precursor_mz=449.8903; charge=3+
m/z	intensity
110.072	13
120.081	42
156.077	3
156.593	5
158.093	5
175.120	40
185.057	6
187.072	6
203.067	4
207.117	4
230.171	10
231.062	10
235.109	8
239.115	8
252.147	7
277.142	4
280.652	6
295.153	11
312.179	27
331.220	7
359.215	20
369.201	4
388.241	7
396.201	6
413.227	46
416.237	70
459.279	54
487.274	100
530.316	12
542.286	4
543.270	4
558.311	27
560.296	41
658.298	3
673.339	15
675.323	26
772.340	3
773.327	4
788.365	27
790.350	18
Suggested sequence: (tmt)-EGAAN(deam)DFTHR
Confidence: 99%
Intensity explained: 96%
Cleavages seen: 9 of 9
Taxon: Desulfitobacterium hafniense
Order not shown by the fragments: none
Ions assigned:
110.072	13	immonium H
120.081	42	immonium F
156.077	3	?
156.593	5	y2++
158.093	5	y1-NH3
175.120	40	y1
185.057	6	?
187.072	6	internal AN(deam)
203.067	4	internal N(deam)D-CO
207.117	4	y3++
230.171	10	intact tag
231.062	10	internal N(deam)D
235.109	8	?
239.115	8	internal TH
252.147	7	?
277.142	4	?
280.652	6	y4++
295.153	11	y2-NH3
312.179	27	y2
331.220	7	a1
359.215	20	b1
369.201	4	?
388.241	7	a2
396.201	6	y3-NH3
413.227	46	y3
416.237	70	b2
459.279	54	a3
487.274	100	b3
530.316	12	a4
542.286	4	y4-H2O
543.270	4	y4-NH3
558.311	27	b4
560.296	41	y4
658.298	3	y5-NH3
673.339	15	b5
675.323	26	y5
772.340	3	y6-H2O
773.327	4	y6-NH3
788.365	27	b6
790.350	18	y6

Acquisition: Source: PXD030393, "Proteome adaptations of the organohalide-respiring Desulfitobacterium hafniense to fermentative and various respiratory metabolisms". The sample was prepared from Desulfitobacterium hafniense DCB-2. Sample details: strain: DCB-2; material: cells; extract: OFF-Gel peptide fraction; fraction: 01. The peptides result from digestion with trypsin. Spectra were recorded on Orbitrap Fusion Lumos using HCD fragmentation.